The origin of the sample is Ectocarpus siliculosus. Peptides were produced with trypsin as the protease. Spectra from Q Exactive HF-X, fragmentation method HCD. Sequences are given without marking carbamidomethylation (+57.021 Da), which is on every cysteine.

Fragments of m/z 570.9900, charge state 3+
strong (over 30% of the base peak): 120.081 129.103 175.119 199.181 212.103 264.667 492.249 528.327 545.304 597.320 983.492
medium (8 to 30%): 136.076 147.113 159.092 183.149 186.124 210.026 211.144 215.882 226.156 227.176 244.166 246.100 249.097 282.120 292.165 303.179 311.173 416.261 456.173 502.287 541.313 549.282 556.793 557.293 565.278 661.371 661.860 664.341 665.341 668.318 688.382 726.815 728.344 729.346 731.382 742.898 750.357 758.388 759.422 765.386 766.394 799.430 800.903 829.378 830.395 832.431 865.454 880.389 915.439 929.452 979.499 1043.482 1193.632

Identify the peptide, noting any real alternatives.
1. IIYKPLPQDDPKQR [high]

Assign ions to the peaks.
136.076 imm Y, 175.119 y1, 199.181 a2, 227.176 b2, 264.667 y4^2, 303.179 y2, 456.173 int(PQDD), 492.249 y8^2, 528.327 y4, 597.320 y10^2, 661.371 y11^2, 742.898 y12^2, 758.388 y6, 983.492 y8, 1193.632 y10
Another precursor seems to contribute: GSHHGDRFEEDGKTWELQR (4+), giving 282.120 b3, 416.261 y3, 545.304 y4, 731.382 y5, 832.431 y6